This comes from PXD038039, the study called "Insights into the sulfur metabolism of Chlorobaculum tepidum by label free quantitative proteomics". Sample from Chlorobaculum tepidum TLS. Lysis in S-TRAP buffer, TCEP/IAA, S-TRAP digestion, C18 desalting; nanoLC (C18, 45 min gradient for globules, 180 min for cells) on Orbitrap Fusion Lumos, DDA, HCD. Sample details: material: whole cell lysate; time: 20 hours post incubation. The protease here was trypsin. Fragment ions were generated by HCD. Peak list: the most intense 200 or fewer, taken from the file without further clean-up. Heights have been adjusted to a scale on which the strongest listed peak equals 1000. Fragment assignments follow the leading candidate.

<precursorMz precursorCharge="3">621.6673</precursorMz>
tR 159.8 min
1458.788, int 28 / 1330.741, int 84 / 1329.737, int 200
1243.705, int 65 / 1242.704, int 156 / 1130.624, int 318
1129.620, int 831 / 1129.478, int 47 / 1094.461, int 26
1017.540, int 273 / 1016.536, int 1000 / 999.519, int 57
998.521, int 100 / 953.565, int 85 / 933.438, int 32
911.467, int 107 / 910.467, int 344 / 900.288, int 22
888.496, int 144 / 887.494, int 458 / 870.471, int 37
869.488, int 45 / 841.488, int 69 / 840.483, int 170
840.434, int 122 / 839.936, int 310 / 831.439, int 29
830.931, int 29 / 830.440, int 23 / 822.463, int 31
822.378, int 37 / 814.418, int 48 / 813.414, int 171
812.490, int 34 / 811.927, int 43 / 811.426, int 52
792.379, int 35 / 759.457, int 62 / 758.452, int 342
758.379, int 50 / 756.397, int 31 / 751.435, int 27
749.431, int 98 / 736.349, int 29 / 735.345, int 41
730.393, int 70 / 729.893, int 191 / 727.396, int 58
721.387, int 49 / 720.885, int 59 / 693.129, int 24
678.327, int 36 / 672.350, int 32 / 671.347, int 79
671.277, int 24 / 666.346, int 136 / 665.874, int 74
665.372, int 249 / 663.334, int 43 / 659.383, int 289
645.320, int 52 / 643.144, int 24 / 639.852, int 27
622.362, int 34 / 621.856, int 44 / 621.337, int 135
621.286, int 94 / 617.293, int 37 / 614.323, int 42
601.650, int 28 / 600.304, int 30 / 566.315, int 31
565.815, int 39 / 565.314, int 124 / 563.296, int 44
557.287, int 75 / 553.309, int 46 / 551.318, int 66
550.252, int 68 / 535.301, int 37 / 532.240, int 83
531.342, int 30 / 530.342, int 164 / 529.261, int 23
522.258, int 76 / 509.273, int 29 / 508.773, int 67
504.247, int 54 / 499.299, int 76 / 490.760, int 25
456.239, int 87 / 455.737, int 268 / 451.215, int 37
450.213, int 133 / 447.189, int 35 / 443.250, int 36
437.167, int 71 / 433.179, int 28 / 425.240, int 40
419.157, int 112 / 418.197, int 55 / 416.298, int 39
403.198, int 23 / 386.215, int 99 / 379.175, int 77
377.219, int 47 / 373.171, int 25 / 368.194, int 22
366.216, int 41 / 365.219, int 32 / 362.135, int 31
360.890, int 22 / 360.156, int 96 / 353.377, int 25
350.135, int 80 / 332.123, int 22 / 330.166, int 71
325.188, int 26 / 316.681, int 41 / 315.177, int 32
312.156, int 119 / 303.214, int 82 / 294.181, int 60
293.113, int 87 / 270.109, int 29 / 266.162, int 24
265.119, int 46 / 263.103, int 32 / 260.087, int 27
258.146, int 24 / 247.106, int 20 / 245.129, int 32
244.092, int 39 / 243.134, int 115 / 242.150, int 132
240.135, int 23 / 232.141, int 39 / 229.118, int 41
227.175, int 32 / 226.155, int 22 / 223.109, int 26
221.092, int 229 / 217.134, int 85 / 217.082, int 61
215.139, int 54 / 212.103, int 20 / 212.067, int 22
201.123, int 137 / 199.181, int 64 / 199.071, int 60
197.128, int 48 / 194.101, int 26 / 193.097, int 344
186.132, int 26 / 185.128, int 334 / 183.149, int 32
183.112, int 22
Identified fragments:
  303.214 y(2) +KR
  416.298 y(3) +I
  530.342 y(4) +N
  659.383 y(5) +E
  758.452 y(6) +V
  887.494 y(7) +E
  1016.536 y(8) +E
  508.773 y(8)^2+
  1129.620 y(9) +L
  565.314 y(9)^2+
  1242.704 y(10) +L
  1329.737 y(11) +S
  665.372 y(11)^2+
  1458.788 y(12) +E
  729.893 y(12)^2+
  811.426 y(13)^2+ +Y
  839.936 y(14)^2+ +G
  185.128 b(2) +AL
  242.150 b(3) +G
  869.488 y(7)-H2O
  870.471 y(7)-NH3
  998.521 y(8)-H2O
  720.885 y(12)-H2O^2+
  830.931 y(14)-H2O^2+
  183.112 SL-H2O internal
  193.097 GY-CO internal
  199.071 ES-H2O internal
  199.181 LL-CO internal
  201.123 SL internal
  215.139 LE-CO internal
  217.082 ES internal
  221.092 GY internal
  227.175 LL internal
  229.118 EV internal
  243.134 LE internal
  244.092 EN internal
  265.119 YE-CO internal
  293.113 YE internal
  312.156 ESL-H2O internal
  330.166 ESL internal
  332.123 GYE-H2O internal
  350.135 GYE internal
  437.167 GYES internal
  443.250 ESLL internal
  186.132 b(2) isotope
  194.101 GY-CO internal isotope
  509.273 y(8)^2+ isotope
  531.342 y(4) isotope
  565.815 y(9)^2+ isotope
  566.315 y(9)^2+ 2nd isotope
  665.874 y(11)^2+ isotope
  721.387 y(12)-H2O^2+ isotope
  730.393 y(12)^2+ isotope
  759.457 y(6) isotope
  811.927 y(13)^2+ isotope
  831.439 y(14)-H2O^2+ isotope
  840.434 y(14)^2+ isotope
  888.496 y(7) isotope
  999.519 y(8)-H2O isotope
  1017.540 y(8) isotope
  1130.624 y(9) isotope
  1243.705 y(10) isotope
  1330.741 y(11) isotope
Likeliest peptide: ALGYESLLEEVENIKR, high, 99%
Calculated mass: 1861.9785 Da | Precursor mass error: +0.8 ppm | Matched intensity: 62% | Backbone bonds with an ion: 13 of 15 | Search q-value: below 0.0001 | From protein: Alpha-amylase family protein (CT0304, Q8KFM2) | Residues: 955-970 | Observed mass: 1861.980 Da
Apparently also in the isolation window: KHSTVPVIETGAGIVHTYFDQSGDLAM(+15.99)GR/5 at m/z 621.31, with y(2) 232.141, b(2) 266.162, y(3) 379.175, y(4) 450.213, b(5) 553.309, y(5) 563.296, y(6) 678.327, y(7) 735.345, b(7) 749.431, y(8) 822.378